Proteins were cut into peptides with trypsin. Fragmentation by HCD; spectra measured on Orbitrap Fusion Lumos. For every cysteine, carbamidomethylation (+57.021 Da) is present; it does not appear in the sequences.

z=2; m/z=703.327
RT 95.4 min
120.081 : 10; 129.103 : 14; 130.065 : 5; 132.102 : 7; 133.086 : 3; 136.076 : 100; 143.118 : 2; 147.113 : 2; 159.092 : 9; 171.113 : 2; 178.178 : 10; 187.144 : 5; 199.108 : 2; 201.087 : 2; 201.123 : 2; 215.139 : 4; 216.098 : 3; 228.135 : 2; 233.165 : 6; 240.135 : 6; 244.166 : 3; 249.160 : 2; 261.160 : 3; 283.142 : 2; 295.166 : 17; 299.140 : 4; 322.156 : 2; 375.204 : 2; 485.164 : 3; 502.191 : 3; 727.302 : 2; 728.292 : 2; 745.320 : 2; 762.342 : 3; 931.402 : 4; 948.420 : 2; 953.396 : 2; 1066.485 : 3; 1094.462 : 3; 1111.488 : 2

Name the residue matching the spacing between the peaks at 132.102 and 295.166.
A difference of 163.064 is observed; it matches tyrosine (Y), residue mass 163.063.

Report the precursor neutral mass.
That works out to 1404.639 Da: (m/z − 1.00728) × 2.

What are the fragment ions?
  132.102 y1
  295.166 y2
  261.160 b2
  375.204 b3
  762.342 b7
  948.420 b8
  1111.488 b9
  745.320 b7-NH3
  931.402 b8-NH3
  1094.462 b9-NH3
  233.165 a2
  216.098 int NT
  228.135 int LN
  120.081 immonium F
  136.076 immonium Y
  159.092 immonium W

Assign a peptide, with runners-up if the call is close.
FLNTNGDWYYI, 99%

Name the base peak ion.
Identity of m/z 136.076: immonium Y - the immonium ion of tyrosine.

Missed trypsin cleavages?
Missed sites: 0.